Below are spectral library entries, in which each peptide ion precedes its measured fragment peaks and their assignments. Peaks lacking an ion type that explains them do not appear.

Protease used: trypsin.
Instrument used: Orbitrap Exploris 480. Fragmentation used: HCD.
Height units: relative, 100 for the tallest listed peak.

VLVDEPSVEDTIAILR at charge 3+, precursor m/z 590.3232
213.1590 [100.0%] = b2
185.1642 [52.6%] = a2
472.3229 [40.1%] = y4
312.2270 [39.1%] = b3
175.1185 [20.7%] = y1
585.4031 [16.8%] = y5
801.4845 [15.1%] = y7
344.1445 [11.2%] = internal-VDE
686.4512 [10.5%] = y6
401.2856 [9.5%] = y3
288.2021 [8.2%] = y2
Confidence: highly likely, 90%